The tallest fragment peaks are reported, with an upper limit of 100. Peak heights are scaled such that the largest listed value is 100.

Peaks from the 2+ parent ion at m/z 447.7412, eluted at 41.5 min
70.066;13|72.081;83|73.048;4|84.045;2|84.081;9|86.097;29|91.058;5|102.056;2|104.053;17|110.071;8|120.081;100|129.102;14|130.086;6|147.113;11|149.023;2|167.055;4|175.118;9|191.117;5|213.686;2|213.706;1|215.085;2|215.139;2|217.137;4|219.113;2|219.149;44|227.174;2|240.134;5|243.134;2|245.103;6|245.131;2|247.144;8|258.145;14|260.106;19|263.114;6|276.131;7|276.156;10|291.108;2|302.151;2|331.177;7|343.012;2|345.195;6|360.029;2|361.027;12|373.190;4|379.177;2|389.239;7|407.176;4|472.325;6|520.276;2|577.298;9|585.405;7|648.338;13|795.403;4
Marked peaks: 147.113: y(1) | 276.156: y(2) | 389.239: y(3) | 520.276: y(4) | 577.298: y(5) | 648.338: y(6) | 795.403: y(7) | 247.144: b(2) | 129.102: y(1)-18 | 130.086: y(1)-17 | 258.145: y(2)-18 | 219.149: a(2) | 191.117: int FA-28 | 215.139: int IE-28 | 217.137: int MI-28 | 219.113: int FA | 243.134: int IE | 245.131: int MI | 260.106: int AGM | 302.151: int GMI | 373.190: int AGMI | 407.176: int FAGM | 72.081: immonium V | 84.045: immonium E-18 | 84.081: immonium K-17 | 86.097: immonium L/I | 102.056: immonium E | 104.053: immonium M | 120.081: immonium F
Sequence: VFAGMIEK
Probability: 0.99
Modified residues: none
Explained intensity: 78%
Backbone bonds with an ion: 7 of 7
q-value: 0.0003
Residues the ladder does not order: none

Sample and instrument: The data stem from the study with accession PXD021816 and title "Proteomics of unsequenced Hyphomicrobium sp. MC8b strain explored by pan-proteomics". The sample material stems from Hyphomicrobium sp. MC8b. Experimental condition: strain: MC8b; material: cells; medium: mineral minimal medium; time: exponential phase; genome: PRJEB40967. Proteins were cut into peptides with trypsin. Tandem mass spectra were obtained on Q Exactive HF.